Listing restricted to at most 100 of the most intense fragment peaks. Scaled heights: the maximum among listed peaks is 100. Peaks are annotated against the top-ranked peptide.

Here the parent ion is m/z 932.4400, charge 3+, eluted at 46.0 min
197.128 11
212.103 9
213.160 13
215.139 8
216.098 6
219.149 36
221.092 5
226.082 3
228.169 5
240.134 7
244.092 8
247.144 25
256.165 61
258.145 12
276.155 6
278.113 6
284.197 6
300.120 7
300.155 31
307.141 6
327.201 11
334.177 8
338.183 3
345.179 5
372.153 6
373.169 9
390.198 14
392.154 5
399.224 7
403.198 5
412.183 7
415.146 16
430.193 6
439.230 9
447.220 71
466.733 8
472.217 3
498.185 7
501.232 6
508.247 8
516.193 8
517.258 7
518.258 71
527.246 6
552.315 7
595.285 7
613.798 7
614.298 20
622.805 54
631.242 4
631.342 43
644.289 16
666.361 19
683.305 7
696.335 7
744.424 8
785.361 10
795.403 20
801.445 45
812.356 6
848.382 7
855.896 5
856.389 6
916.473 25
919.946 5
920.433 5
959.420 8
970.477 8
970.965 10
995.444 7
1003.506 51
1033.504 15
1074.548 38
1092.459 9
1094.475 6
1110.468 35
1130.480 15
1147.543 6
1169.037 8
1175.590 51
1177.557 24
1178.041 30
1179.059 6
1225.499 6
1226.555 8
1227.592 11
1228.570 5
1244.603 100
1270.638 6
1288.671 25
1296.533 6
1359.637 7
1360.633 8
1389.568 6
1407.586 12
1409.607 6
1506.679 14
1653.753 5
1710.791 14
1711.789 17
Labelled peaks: [(338.183, "y2"), (439.230, "y3"), (552.315, "y4"), (666.361, "y5"), (795.403, "y6"), (466.733, "y7 2+"), (1033.504, "y8"), (517.258, "y8 2+"), (1147.543, "y9"), (1244.603, "y10"), (622.805, "y10 2+"), (1359.637, "y11"), (1506.679, "y12"), (1653.753, "y13"), (1710.791, "y14"), (855.896, "y14 2+"), (919.946, "y15 2+"), (970.477, "y16 2+"), (1177.557, "y20 2+"), (256.165, "b2"), (327.201, "b3"), (1179.059, "b21 2+"), (508.247, "y8-H2O 2+"), (1227.592, "y10-NH3"), (613.798, "y10-H2O 2+"), (614.298, "y10-NH3 2+"), (1169.037, "y20-NH3 2+"), (1226.555, "y21-NH3 2+"), (228.169, "a2"), (300.120, "internal DPS"), (300.155, "internal LAD"), (345.179, "internal DTK"), (415.146, "internal DPSD"), (516.193, "internal PSDDT"), (644.289, "internal PSDDTK"), (1360.633, "y11 M+1"), (1711.789, "y14 M+1")]
Likeliest peptide: (carb)-VLADPSDDTKGFFDPNTHENLTYR - 0.99
Elemental formula: C122H179N33O43 | Calculated monoisotopic mass: 2794.2835 Da | Share of listed intensity explained: 39% | Backbone bonds with an ion: 18 of 23 | From protein: Plectin (PLEC, Q15149) | Position in protein: 3638-3661 | Residues whose order the peaks leave open: V1-L2, P5-D8, Y23-R24

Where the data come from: The sample comes from Homo sapiens. Experimental condition: material: lung tissue; clinical group: lung squamous cell carcinoma tumor; method: label-free LC-MS/MS, Q Exactive, basic reversed-phase fractionation; fraction: bRPLC fraction 05. Protein cleavage by trypsin. Fragmentation type: HCD.